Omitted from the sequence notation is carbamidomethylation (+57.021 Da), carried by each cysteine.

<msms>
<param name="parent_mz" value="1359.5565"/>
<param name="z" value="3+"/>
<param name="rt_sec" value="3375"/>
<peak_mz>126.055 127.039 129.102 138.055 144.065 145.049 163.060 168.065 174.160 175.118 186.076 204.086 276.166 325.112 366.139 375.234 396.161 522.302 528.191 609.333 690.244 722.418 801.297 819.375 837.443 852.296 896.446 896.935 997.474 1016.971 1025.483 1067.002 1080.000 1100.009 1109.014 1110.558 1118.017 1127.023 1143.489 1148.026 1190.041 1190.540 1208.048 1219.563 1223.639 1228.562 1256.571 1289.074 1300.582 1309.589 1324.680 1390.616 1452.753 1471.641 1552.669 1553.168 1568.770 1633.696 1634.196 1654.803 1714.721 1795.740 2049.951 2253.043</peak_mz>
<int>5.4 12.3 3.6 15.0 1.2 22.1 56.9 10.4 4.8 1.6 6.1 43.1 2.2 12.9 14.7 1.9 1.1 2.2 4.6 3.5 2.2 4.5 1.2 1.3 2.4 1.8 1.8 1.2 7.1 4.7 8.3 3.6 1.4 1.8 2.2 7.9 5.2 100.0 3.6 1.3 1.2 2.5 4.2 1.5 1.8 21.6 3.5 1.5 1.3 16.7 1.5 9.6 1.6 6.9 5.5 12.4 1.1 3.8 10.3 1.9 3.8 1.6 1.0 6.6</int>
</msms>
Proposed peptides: {"GSN(HexNAc2Hex10)HSDQTIICDLSFVTR": "90%"}
Molecular formula: C161H262N28O91S
Theoretical neutral mass: 4075.6455 Da
Share of listed intensity explained: 60%
Cleavages seen: 13 of 17
Source protein: pH-regulated antigen PRA1 (PRA1, P87020)
Location: 133-150
Organism: Candida albicans
Stretches of unproven order: G1-H4, S5-D6
Identified fragments: 138.06 HexNAc fragment | 144.07 HexNAc fragment | 168.07 HexNAc-2H2O | 175.12 y1 | 186.08 HexNAc-H2O | 204.09 HexNAc | 276.17 y2 | 366.14 HexHexNAc | 375.23 y3 | 396.16 b4 | 522.30 y4 | 528.19 Hex2HexNAc | 609.33 y5 | 722.42 y6 | 819.38 Y2^3 | 837.44 y7 | 997.47 y8 | 1025.48 Y0^2 | 1110.56 y9 | 1127.02 Y1^2 | 1223.64 y10 | 1228.56 Y2^2 | 1309.59 Y3^2 | 1324.68 y11 | 1390.62 Y4^2 | 1452.75 y12 | 1471.64 Y5^2 | 1654.80 y14 | 2049.95 Y0 | 2253.04 Y1

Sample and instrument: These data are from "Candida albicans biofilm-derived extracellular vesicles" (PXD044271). Species of origin: Candida albicans. Biofilm EVs (20 µg protein) lysed in SDS with sonication, TCA precipitated, SP3 bead cleanup, DTT/IAA, Trypsin/Lys-C digestion; nanoLC (PepMap C18) coupled to Q Exactive, data-dependent MS/MS, Mascot search against Swiss-Prot Fungi. Proteolysis was carried out with trypsin. Acquisition was done on Q Exactive HF.